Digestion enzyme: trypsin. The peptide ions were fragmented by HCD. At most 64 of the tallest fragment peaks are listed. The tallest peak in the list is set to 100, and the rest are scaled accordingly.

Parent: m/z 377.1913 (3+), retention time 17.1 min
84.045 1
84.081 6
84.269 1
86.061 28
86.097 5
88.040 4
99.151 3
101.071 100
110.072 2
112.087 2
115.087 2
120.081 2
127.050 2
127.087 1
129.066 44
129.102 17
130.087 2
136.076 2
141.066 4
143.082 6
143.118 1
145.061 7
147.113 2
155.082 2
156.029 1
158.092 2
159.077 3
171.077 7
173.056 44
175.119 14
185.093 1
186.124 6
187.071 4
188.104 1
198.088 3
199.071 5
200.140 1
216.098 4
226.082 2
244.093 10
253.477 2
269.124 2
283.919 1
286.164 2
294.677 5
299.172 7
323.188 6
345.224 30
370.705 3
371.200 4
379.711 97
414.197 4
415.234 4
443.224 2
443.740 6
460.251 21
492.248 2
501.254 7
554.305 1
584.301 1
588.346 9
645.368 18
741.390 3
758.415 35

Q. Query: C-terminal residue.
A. It is arginine (R).

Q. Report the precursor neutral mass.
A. Evaluating 3 × (m/z − 1.00728) gives 1128.552 Da.

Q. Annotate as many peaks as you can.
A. y1 +R at 175.12 | y3 +GL at 345.22 | y4 +D at 460.25 | y5 +K at 588.35 | y5^2 at 294.68 | y6 +G at 645.37 | y6^2 at 323.19 | y7 +P[Oxidation] at 758.42 | y7^2 at 379.71 | y8^2 +A at 415.23 | y9^2 +G at 443.74 | y10^2 +D at 501.25 | b2 +GA at 129.07 | b3 +D at 244.09 | y1-NH3 at 158.09 | y4-NH3 at 443.22 | y5-NH3^2 at 286.16 | y7-NH3 at 741.39 | y7-H2O^2 at 370.71 | y7-NH3^2 at 371.20 | y10-H2O^2 at 492.25 | b3-H2O at 226.08 | a2 at 101.07 | a3 at 216.10 | int(P[Oxidation]G-CO) at 143.08 | int(DG-CO) at 145.06 | int(AD-CO) at 159.08 | int(P[Oxidation]G) at 171.08 | int(DG) at 173.06 | int(AP[Oxidation]) at 185.09 | int(GK) at 186.12 | int(AD) at 187.07 | int(P[Oxidation]GK) at 299.17 | int(P[Oxidation]GKD) at 414.20 | int(P[Oxidation]GKDGL) at 584.30 | imm. K-NH3 at 84.08 | imm. L/I at 86.10 | imm. D at 88.04 | imm. R-NH3 at 112.09

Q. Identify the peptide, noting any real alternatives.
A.
1. GADGAP[Oxidation]GKDGLR - probable

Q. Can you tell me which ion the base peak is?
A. That's a2 at m/z 101.071, in other words the first 2 residues (GA), charge 1+, minus CO.

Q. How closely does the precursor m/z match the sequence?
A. The theoretical m/z is 377.1914, which gives an error of -0.2 ppm.